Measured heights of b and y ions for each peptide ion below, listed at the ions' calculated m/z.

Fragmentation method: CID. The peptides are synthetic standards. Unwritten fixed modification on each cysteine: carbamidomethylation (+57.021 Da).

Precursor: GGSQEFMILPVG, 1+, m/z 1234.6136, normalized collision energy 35
- 606.252(1) "b6+"
- 629.369(2) "y6+"
- 737.292(5) "b7+"
- 850.376(22) "b8+"
- 963.460(100) "b9+"
- 1060.513(9) "b10+"
- 1159.582(33) "b11+"

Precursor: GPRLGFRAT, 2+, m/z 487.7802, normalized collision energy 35
- 155.081(2) "b2+"
- 191.103(2) "y2+"
- 276.150(4) "y5++"
- 311.183(13) "b3+"
- 314.682(2) "b6++"
- 332.692(1) "y6++"
- 347.204(3) "y3+"
- 392.732(100) "b7++"
- 410.743(15) "y7++"
- 424.267(5) "b4+"
- 428.251(73) "b8++"
- 459.269(23) "y8++"
- 481.288(4) "b5+"
- 494.272(3) "y4+"
- 551.294(31) "y5+"
- 628.357(14) "b6+"
- 664.378(37) "y6+"
- 855.495(9) "b8+"

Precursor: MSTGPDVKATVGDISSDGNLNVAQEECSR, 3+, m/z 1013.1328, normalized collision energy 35
- 422.182(9) "y3+"
- 440.185(2) "y7++"
- 444.218(2) "b9++"
- 551.224(16) "y4+"
- 589.229(4) "b6+"
- 603.283(2) "y10++"
- 630.300(4) "b13++"
- 660.304(2) "y11++"
- 680.267(31) "y5+"
- 686.842(3) "b14++"
- 688.297(9) "b7+"
- 730.359(4) "b15++"
- 746.328(3) "y13++"
- 773.875(3) "b16++"
- 789.844(10) "y14++"
- 808.325(36) "y6+"
- 816.392(4) "b8+"
- 831.388(7) "b17++"
- 833.360(9) "y15++"
- 859.899(3) "b18++"
- 879.362(100) "y7+"
- 887.429(6) "b9+"
- 889.902(7) "y16++"
- 916.920(17) "b19++"
- 947.416(6) "y17++"
- 973.462(51) "b20++"
- 975.927(11) "y18++"
- 978.431(31) "y8+"
- 988.477(6) "b10+"
- 1030.484(6) "b21++"
- 1075.985(5) "y20++"
- 1080.018(54) "b22++"
- 1087.545(12) "b11+"
- 1092.474(55) "y9+"
- 1111.503(3) "y21++"
- 1115.536(12) "b23++"
- 1144.567(4) "b12+"
- 1175.551(3) "y22++"
- 1179.566(16) "b24++"
- 1205.558(14) "y10+"
- 1225.085(10) "y23++"
- 1244.087(16) "b25++"
- 1259.594(7) "b13+"
- 1282.598(1) "y24++"
- 1308.608(14) "b26++"
- 1319.601(6) "y11+"
- 1331.125(2) "y25++"
- 1359.635(7) "y26++"
- 1372.678(17) "b14+"
- 1376.622(11) "y12+"
- 1388.624(6) "b27++"
- 1410.159(3) "y27++"
- 1432.140(2) "b28++"
- 1453.675(3) "y28++"
- 1459.710(6) "b15+"
- 1491.649(3) "y13+"
- 1546.742(2) "b16+"
- 1578.681(3) "y14+"
- 1661.769(3) "b17+"
- 1665.713(5) "y15+"
- 1718.790(2) "b18+"

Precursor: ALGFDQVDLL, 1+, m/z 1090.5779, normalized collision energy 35
- 504.245(3) "b5+"
- 587.340(5) "y5+"
- 632.304(5) "b6+"
- 702.367(2) "y6+"
- 731.372(24) "b7+"
- 846.399(32) "b8+"
- 849.435(1) "y7+"
- 906.457(7) "y8+"
- 959.483(100) "b9+"

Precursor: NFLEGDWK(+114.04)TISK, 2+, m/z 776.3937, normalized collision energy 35
- 234.145(12) "y2+"
- 262.119(11) "b2+"
- 347.229(9) "y3+"
- 375.203(50) "b3+"
- 438.751(4) "y6++"
- 448.277(23) "y4+"
- 496.264(4) "y7++"
- 504.245(25) "b4+"
- 524.775(3) "y8++"
- 561.267(11) "b5+"
- 589.296(10) "y9++"
- 603.283(13) "b9++"
- 645.838(32) "y10++"
- 659.825(9) "b10++"
- 676.294(12) "b6+"
- 690.414(35) "y5+"
- 719.372(81) "y11++"
- 862.373(7) "b7+"
- 876.494(21) "y6+"
- 991.521(17) "y7+"
- 1048.542(100) "y8+"
- 1104.511(14) "b8+"
- 1177.585(60) "y9+"
- 1205.559(6) "b9+"
- 1290.669(22) "y10+"
- 1318.643(18) "b10+"
- 1405.675(14) "b11+"

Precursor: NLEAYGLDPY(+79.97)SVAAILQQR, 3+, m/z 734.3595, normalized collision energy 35
- 228.134(5) "b2+"
- 272.664(3) "y4++"
- 303.178(20) "y2+"
- 329.206(5) "y5++"
- 357.177(8) "b3+"
- 364.724(3) "y6++"
- 400.243(9) "y7++"
- 428.214(14) "b4+"
- 431.236(94) "y3+"
- 449.777(3) "y8++"
- 493.293(3) "y9++"
- 544.320(100) "y4+"
- 591.277(22) "b5+"
- 614.808(12) "y10++"
- 648.299(11) "b6+"
- 657.404(47) "y5+"
- 663.334(48) "y11++"
- 720.848(37) "y12++"
- 728.441(30) "y6+"
- 761.383(30) "b7+"
- 777.390(11) "y13++"
- 799.478(33) "y7+"
- 805.901(34) "y14++"
- 876.410(31) "b8+"
- 887.432(39) "y15++"
- 898.547(8) "y8+"
- 922.951(25) "y16++"
- 973.463(2) "b9+"
- 985.579(3) "y9+"
- 987.472(28) "y17++"
- 1044.014(3) "y18++"
- 1216.492(5) "b10+"
- 1303.524(11) "b11+"
- 1402.593(5) "b12+"
- 1473.630(3) "b13+"
- 1544.667(11) "b14+"
- 1657.751(3) "b15+"

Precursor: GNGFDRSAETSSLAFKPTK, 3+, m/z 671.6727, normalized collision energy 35
- 310.692(2) "y5++"
- 324.148(5) "b6++"
- 345.213(29) "y3+"
- 346.211(17) "y6++"
- 376.162(7) "b4+"
- 402.753(10) "y7++"
- 403.183(7) "b8++"
- 446.269(15) "y8++"
- 467.704(5) "b9++"
- 473.308(29) "y4+"
- 489.785(12) "y9++"
- 491.188(12) "b5+"
- 518.228(20) "b10++"
- 540.308(24) "y10++"
- 561.744(12) "b11++"
- 604.830(22) "y11++"
- 605.260(27) "b12++"
- 620.377(85) "y5+"
- 640.348(46) "y12++"
- 647.290(17) "b6+"
- 661.802(32) "b13++"
- 683.864(7) "y13++"
- 691.414(100) "y6+"
- 697.321(15) "b14++"
- 734.322(7) "b7+"
- 761.915(32) "y14++"
- 770.855(17) "b15++"
- 804.498(37) "y7+"
- 805.359(37) "b8+"
- 819.428(7) "y15++"
- 834.902(12) "b16++"
- 883.429(15) "b17++"
- 891.530(39) "y8+"
- 892.963(27) "y16++"
- 921.473(20) "y17++"
- 933.953(12) "b18++"
- 934.401(49) "b9+"
- 978.562(15) "y9+"
- 1035.449(10) "b10+"
- 1079.609(10) "y10+"
- 1122.481(7) "b11+"
- 1209.513(7) "b12+"
- 1322.597(7) "b13+"
- 1540.703(7) "b15+"

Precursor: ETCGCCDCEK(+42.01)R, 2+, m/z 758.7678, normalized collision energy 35
- 345.224(21) "y2+"
- 391.128(2) "b3+"
- 448.150(3) "b4+"
- 455.181(1) "y6++"
- 474.267(18) "y3+"
- 535.197(7) "y7++"
- 563.707(11) "y8++"
- 608.180(3) "b5+"
- 634.298(36) "y4+"
- 643.723(100) "y9++"
- 694.247(5) "y10++"
- 749.325(41) "y5+"
- 883.238(4) "b7+"
- 909.355(58) "y6+"
- 1043.269(2) "b8+"
- 1069.386(14) "y7+"
- 1126.407(36) "y8+"
- 1172.311(3) "b9+"
- 1286.438(2) "y9+"
- 1342.417(6) "b10+"